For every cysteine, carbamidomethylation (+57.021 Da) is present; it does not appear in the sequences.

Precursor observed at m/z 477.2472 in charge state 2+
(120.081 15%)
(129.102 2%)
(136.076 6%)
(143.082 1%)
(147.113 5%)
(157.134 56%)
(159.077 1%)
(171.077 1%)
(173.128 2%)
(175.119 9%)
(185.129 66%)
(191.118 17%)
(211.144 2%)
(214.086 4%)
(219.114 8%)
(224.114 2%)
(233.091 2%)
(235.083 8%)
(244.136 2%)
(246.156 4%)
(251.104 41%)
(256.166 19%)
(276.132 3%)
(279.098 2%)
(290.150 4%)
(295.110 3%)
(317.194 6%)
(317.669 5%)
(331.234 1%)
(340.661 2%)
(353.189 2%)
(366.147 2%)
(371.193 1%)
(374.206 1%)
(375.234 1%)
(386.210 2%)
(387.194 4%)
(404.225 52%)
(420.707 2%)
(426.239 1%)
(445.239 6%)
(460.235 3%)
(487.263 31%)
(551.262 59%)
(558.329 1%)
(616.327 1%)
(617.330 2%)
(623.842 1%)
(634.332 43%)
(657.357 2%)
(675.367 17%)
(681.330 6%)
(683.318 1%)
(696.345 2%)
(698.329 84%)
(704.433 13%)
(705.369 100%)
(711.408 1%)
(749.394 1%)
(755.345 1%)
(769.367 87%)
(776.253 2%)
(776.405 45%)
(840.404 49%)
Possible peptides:
* LAAFM(+15.99)SAAR (0.99)
Mods: oxidation on M5
Elemental formula: C41H68N12O12S
Share of listed intensity explained: 83%
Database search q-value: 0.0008
Precursor neutral mass: 952.480 Da
Order not shown by the fragments: none
Marked peaks: y(7)-CH4SO = 705.369, y(7) = 769.367, y(6) = 698.329, b(2) = 185.129, y(5) = 551.262, a(2) = 157.134, y(4) = 404.225, y(8) = 840.404, y(8)-CH4SO = 776.405, y(6)-CH4SO = 634.332, y(5)-CH4SO = 487.263, b(3) = 256.166, AF-CO internal = 191.118, Imm-F = 120.081, y(1) = 175.119, AF internal = 219.114, y(3) = 317.194, y(2) = 246.156, AAF internal = 290.150, FM(+15.99) internal = 295.110, y(5)(2+) = 276.132, y(8)(2+) = 420.707, y(6)-H2O(2+) = 340.661, y(5)-CH4SO(2+) = 244.136, AFM(+15.99) internal = 366.147, AA internal = 143.082, SA internal = 159.077

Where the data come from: Species in the dataset: Spodoptera frugiperda and Trichoplusia ni. Sample details: strain: High Five; material: cells; extract: tryptic peptides, high pH reversed-phase prefractionated; method: MaxQuant Andromeda peak list, HCD FTMS. Proteolytic enzyme: trypsin. Processing: isotope clusters collapsed and converted to charge 1; other peaks left as measured.